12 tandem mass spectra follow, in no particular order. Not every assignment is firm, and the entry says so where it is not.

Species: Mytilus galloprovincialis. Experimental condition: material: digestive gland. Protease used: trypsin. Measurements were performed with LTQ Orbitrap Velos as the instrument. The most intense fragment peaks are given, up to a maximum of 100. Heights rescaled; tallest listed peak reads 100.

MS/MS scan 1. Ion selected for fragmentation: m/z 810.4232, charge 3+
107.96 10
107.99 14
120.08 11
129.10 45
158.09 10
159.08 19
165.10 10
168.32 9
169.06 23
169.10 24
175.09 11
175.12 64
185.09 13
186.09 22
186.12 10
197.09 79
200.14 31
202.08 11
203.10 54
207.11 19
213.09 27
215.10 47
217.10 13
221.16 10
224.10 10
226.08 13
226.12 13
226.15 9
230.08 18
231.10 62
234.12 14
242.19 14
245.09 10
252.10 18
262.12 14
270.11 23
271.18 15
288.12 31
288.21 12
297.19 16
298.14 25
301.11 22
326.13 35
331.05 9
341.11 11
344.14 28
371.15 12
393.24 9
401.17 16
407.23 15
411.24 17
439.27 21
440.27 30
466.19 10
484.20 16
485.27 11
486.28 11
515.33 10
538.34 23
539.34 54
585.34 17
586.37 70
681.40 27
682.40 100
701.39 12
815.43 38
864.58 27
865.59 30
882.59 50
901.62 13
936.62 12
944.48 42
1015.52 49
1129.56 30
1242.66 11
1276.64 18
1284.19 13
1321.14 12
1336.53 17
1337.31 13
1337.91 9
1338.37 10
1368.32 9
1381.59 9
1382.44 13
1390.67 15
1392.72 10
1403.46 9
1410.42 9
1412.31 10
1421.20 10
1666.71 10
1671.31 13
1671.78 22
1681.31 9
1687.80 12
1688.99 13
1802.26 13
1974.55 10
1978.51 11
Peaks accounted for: y5 586.37 | y1 175.12 | y9 1015.52 | y8 944.48 | y7 815.43 | y10 1129.56 | y11 1276.64 | y2-NH3 271.18 | y12 1390.67 | y6 701.39 | y2 288.21 | immonium F 120.08 | y4 515.33 | y1-NH3 158.09
Best hit: ITEGTLKPAKNFNAENDANILR, probability 0.99
Formula: C105H173N31O35
Calculated monoisotopic mass: 2428.2710 Da
Error: -9.6 ppm
Share of listed intensity explained: 19%
Backbone bonds with an ion: 11 of 21
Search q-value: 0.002
Protein: Annexin (MGAL_10B077544, A0A8B6CAA6)
Location: 158-179

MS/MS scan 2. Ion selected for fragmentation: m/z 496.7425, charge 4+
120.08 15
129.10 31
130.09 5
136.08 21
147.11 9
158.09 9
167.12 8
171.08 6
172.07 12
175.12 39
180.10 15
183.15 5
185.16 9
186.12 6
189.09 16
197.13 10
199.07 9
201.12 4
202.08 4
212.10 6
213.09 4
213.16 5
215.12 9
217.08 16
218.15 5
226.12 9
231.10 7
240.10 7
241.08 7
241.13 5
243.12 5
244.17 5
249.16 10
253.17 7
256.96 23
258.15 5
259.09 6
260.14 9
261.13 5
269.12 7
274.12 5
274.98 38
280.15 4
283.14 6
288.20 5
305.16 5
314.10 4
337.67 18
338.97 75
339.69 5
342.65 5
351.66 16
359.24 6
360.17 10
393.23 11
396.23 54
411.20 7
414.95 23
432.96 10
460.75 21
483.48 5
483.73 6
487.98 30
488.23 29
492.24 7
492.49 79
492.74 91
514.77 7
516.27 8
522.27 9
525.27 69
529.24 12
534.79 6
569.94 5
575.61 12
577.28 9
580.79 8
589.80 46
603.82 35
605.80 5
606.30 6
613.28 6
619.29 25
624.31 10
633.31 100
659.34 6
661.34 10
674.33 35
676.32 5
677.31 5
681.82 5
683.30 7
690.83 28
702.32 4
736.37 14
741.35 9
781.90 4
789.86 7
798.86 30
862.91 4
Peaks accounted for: none
Best hit: no peptide assigned

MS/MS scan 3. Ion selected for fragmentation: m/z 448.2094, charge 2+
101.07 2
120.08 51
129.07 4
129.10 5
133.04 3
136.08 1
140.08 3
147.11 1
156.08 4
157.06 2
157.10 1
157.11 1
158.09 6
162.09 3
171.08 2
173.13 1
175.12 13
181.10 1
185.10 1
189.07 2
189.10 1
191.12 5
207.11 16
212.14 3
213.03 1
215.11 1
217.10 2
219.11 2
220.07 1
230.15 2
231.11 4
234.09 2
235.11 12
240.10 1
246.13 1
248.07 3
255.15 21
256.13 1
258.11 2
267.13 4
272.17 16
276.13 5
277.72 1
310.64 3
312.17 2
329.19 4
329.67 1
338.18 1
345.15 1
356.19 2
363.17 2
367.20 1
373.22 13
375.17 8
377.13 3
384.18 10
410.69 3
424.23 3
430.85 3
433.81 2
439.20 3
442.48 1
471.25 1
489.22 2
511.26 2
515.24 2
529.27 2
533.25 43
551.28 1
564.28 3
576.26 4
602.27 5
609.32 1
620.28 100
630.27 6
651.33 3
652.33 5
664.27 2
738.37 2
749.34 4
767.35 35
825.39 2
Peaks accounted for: y5 620.28 | immonium F 120.08 | y4 533.25 | y6 767.35 | y2-NH3 255.15 | y2 272.17 | int. FS-CO 207.11 | y3 373.22 | y1 175.12 | int. FS 235.11 | y6 2+ 384.18 | y6-H2O 2+ 375.17 | y1-NH3 158.09 | b3 276.13 | y5-H2O 602.27 | int. AF-CO 191.12 | b2 129.07 | y6-H2O 749.34 | y4 2+ 267.13 | int. SC(+57.02) 248.07 | precursor-H2O 2+ 439.20 | immonium C(cam) 133.04 | y5 2+ 310.64 | y7-H2O 2+ 410.69 | y3-NH3 356.19 | a2 101.07 | b4 363.17 | int. AF 219.11 | int. FS-H2O 217.10 | y4-H2O 515.24 | int. SC(+57.02)-CO 220.07
Best hit: GAFSC(+57.02)TPR, probability 0.95
Formula: C37H58N12O12S
Calculated monoisotopic mass: 894.4018 Da
Error: +2.7 ppm
Share of listed intensity explained: 79%
Backbone bonds with an ion: 6 of 7
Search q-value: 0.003

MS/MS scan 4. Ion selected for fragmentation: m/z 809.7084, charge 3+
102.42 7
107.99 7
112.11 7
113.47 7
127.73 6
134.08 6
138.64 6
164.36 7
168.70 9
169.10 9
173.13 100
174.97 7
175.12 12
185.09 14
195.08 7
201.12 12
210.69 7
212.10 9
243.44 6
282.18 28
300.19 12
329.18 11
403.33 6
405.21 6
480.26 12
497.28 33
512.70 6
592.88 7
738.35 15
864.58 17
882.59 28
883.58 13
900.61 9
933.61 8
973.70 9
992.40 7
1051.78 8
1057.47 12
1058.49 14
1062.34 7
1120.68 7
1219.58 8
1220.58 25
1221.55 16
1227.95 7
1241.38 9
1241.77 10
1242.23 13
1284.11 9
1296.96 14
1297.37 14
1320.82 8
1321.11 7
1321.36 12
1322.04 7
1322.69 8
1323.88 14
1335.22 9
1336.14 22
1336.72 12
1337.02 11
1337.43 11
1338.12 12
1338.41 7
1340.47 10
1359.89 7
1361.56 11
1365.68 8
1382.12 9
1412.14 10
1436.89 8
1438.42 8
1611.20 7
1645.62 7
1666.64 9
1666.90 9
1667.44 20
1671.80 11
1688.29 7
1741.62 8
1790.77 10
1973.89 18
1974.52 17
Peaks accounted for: none
Best hit: unassigned

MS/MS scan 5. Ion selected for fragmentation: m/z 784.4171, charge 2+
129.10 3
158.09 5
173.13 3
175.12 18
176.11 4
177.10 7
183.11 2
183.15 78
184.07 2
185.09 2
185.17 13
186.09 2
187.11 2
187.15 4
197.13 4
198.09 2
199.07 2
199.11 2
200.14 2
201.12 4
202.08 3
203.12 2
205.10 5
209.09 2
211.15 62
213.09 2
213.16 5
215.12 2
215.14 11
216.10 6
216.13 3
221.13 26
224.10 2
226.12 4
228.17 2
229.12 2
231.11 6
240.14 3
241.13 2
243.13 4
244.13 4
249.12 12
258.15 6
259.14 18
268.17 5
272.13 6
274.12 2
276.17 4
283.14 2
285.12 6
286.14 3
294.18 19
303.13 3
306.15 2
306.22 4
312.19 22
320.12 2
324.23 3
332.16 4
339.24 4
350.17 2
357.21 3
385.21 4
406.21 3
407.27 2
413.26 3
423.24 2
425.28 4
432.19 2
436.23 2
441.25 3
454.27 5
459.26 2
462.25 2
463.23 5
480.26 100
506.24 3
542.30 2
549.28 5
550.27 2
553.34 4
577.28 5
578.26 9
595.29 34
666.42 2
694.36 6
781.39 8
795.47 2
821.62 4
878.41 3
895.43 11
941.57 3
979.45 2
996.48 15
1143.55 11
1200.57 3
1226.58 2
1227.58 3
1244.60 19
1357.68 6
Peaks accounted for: none
Best hit: no confident match

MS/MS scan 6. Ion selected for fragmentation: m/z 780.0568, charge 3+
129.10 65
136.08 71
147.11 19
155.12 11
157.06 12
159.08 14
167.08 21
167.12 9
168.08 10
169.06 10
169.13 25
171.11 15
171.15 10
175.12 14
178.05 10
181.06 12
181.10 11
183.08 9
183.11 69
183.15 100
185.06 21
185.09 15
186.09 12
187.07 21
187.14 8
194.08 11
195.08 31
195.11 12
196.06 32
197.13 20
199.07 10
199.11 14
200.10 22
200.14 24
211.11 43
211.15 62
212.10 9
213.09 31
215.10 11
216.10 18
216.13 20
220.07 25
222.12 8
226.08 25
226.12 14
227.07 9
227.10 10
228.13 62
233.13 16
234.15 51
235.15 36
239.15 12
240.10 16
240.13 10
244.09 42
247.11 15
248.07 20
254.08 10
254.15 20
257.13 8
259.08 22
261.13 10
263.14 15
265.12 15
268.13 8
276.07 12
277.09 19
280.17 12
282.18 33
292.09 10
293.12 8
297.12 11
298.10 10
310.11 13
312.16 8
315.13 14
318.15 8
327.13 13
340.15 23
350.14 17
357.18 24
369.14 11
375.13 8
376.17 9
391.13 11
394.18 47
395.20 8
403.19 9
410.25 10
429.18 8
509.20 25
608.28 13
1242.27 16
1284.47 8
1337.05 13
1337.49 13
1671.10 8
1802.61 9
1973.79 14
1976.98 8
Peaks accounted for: immonium Y 136.08 | y1-H2O 129.10 | b2 228.13 | y2 234.15 | y3 394.18 | b2-NH3 211.11 | int. PLA 282.18 | y4 509.20 | a2 200.14 | b3 357.18 | b3-NH3 340.15 | y2-H2O 216.13 | y1 147.11 | int. GEY 350.14 | int. QGE 315.13 | y5 608.28 | int. QGE-H2O 297.12 | int. NEM(+15.99) 391.13 | y3-H2O 376.17 | int. M(+15.99)IG 318.15 | int. AQG 257.13 | int. VDC(+57.02) 375.13
Best hit: LNEM(+15.99)IGAKPLAQGEYVVDC(+57.02)SK, probability 0.90
Formula: C100H164N26O34S2
Calculated monoisotopic mass: 2337.1345 Da
Error: +6.0 ppm
Share of listed intensity explained: 31%
Backbone bonds with an ion: 7 of 20
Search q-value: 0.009
Protein: Cathepsin D (MGAL_10B023626, A0A8B6D4C8)
Location: 291-311

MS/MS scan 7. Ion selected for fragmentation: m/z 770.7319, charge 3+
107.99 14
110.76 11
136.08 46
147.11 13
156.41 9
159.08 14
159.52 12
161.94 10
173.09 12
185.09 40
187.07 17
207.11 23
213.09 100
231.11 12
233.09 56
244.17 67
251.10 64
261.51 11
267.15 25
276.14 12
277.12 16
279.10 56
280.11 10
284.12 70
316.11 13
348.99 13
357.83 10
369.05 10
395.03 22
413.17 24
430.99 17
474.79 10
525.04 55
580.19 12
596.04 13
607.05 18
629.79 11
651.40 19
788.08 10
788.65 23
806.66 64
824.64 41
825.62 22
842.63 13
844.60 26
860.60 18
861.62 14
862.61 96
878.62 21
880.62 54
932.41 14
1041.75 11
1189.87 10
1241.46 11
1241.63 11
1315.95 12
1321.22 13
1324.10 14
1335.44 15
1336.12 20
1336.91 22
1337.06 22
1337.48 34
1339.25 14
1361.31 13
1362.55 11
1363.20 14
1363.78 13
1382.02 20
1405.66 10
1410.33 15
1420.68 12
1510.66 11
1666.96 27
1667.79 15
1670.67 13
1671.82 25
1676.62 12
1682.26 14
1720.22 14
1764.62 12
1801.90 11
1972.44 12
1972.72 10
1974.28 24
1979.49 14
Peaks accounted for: none
Best hit: unknown

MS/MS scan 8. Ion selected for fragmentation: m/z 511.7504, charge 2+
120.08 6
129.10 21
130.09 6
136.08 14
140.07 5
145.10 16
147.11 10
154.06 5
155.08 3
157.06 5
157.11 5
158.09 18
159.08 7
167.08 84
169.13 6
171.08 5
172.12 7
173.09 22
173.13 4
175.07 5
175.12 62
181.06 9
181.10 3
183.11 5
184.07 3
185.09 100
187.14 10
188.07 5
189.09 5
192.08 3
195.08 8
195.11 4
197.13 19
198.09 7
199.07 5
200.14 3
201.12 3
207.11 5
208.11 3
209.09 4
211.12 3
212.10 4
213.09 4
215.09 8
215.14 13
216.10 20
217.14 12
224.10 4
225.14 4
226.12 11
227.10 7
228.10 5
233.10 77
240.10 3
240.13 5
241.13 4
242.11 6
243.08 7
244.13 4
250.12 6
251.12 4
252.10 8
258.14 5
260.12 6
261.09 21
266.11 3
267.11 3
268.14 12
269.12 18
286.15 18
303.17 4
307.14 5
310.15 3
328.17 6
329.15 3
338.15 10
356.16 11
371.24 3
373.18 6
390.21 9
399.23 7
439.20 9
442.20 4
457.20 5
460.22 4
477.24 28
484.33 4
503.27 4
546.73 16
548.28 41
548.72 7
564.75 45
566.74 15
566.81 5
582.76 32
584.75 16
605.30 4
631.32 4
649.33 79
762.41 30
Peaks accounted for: y6 649.33 | a2 233.10 | y1 175.12 | y5 548.28 | y7 762.41 | y4 477.24 | b2 261.09 | y1-NH3 158.09 | y2-NH3 286.15 | b3-H2O 356.16 | y3 390.21 | b2-H2O 243.08 | y3-NH3 373.18 | int. TAS 260.12 | int. TAS-H2O 242.11 | y1-H2O 157.11 | y2 303.17 | y6-H2O 631.32 | y4-NH3 460.22
Best hit: EMITASSQR, probability 0.99
Formula: C40H71N13O16S
Calculated monoisotopic mass: 1021.4862 Da
Error: +0.0 ppm
Share of listed intensity explained: 35%
Backbone bonds with an ion: 7 of 8
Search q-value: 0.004
Protein: F5/8 type C domain-containing protein (MGAL_10B001669, A0A8B6BIE3)
Location: 2769-2777

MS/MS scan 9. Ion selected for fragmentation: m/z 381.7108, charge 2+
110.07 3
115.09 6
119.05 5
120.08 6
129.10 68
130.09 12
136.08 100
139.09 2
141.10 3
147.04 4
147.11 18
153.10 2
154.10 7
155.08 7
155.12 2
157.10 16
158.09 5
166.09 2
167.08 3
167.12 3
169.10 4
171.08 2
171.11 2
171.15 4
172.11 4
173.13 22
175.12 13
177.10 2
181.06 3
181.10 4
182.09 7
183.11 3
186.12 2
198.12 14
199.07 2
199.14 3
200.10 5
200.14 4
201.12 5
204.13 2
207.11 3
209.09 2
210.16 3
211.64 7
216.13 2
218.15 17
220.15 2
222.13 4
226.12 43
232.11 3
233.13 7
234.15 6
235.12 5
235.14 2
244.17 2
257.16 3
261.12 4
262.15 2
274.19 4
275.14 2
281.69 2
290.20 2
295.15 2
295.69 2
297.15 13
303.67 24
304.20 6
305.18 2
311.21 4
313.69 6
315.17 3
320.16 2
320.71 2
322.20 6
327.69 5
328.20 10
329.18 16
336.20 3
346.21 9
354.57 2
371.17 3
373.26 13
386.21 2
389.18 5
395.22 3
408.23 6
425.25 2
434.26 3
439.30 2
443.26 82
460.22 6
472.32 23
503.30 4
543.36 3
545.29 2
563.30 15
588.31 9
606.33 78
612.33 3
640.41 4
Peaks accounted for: immonium Y 136.08 | y4 443.26 | y5 606.33 | a2 129.10 | int. PQ 226.12 | y5 2+ 303.67 | y1 147.11 | y2 218.15 | b2 157.10 | y3-NH3 329.18 | int. PQ-CO 198.12 | int. PQA 297.15 | y1-NH3 130.09 | y3-H2O 328.20 | y3 346.21 | int. YP-CO 233.13 | int. YPQA 460.22 | y2-NH3 201.12 | int. QA 200.10 | int. YPQ 389.18 | y2-H2O 200.14 | int. YP 261.12 | y4 2+ 222.13 | int. QA-CO 172.11 | y4-H2O 425.25 | y5-NH3 2+ 295.15 | b3 320.16 | b2-H2O 139.09
Best hit: GVYPQAK, probability 0.80

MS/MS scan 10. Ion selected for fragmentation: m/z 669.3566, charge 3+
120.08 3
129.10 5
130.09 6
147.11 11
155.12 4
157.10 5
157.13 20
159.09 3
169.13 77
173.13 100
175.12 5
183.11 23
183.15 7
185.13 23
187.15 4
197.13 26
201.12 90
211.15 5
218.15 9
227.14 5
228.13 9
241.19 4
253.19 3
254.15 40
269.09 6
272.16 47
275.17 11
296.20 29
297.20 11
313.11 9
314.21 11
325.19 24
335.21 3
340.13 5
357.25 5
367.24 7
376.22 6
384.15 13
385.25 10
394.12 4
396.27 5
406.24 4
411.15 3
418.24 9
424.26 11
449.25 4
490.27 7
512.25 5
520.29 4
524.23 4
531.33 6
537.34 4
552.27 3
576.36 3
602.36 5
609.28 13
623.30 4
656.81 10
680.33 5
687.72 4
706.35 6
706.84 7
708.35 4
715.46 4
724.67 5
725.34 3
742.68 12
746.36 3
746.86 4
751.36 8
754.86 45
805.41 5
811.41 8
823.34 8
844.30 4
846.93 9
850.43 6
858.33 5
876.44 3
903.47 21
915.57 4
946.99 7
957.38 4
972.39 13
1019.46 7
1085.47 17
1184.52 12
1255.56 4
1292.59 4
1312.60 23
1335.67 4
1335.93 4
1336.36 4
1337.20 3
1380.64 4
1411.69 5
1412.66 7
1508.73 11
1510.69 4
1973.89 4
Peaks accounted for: a2 173.13 | b2 201.12 | y14 2+ 754.86 | b3-H2O 296.20 | b2-H2O 183.11 | y17 2+ 903.47 | y14 1508.73 | b3 314.21 | y1 147.11 | b4 385.25 | y16 2+ 846.93 | y3 418.24 | y15 2+ 811.41 | b4-H2O 367.24 | y18 2+ 946.99 | y1-NH3 130.09 | immonium F 120.08 | y14-NH3 2+ 746.36
Best hit: LSIAITANFVNSNTAADRK, probability 0.60

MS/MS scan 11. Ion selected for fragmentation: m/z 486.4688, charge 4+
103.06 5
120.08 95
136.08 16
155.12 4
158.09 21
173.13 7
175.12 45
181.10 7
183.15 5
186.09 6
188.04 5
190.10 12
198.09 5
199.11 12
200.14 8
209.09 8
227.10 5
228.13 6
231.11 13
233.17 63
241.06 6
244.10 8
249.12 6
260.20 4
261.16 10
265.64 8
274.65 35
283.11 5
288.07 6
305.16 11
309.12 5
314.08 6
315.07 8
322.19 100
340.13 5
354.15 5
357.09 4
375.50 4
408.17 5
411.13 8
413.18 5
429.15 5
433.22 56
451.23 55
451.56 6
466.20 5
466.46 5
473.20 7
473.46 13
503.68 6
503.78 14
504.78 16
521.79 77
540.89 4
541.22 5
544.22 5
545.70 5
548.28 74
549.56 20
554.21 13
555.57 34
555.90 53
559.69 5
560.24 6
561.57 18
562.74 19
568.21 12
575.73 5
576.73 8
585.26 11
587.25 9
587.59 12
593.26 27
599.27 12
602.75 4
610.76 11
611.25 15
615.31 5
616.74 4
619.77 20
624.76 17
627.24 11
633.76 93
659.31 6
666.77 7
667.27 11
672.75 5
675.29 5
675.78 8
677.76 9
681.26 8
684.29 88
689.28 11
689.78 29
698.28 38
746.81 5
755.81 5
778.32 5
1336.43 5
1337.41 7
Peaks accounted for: none
Best hit: unassigned

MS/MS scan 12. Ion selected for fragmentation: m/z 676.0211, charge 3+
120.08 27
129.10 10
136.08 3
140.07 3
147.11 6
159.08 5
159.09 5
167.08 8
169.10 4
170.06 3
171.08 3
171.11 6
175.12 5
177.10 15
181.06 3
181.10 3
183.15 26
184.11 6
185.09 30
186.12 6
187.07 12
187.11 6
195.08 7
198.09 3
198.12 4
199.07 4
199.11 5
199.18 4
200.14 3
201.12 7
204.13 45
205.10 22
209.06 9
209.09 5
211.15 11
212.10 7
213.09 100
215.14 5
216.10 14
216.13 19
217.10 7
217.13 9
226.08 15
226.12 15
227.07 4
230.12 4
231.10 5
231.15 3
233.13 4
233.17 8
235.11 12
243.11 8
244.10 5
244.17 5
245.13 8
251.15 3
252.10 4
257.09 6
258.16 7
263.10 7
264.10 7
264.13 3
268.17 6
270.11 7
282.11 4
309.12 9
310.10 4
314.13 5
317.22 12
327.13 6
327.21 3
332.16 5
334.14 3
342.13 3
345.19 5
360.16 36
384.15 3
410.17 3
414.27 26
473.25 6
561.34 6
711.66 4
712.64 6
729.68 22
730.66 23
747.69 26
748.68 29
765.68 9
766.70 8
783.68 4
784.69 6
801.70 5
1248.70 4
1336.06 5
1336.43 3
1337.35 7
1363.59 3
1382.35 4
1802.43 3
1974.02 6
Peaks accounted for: y2 204.13 | immonium F 120.08 | y4 414.27 | b2 205.10 | a2 177.10 | y3 317.22 | y1-H2O 129.10 | y2-NH3 187.11 | y5 561.34 | y1 147.11 | y2-H2O 186.12 | y11 1248.70 | b3 334.14
Best hit: FGETNQTPDFLSKFPLGK, probability 0.90
Formula: C94H140N22O28
Calculated monoisotopic mass: 2025.0207 Da
Error: +10.2 ppm
Share of listed intensity explained: 20%
Backbone bonds with an ion: 8 of 17
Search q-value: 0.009
Protein: Elongation factor 1-gamma (MGAL_10B038562, A0A8B6FH66)
Location: 36-53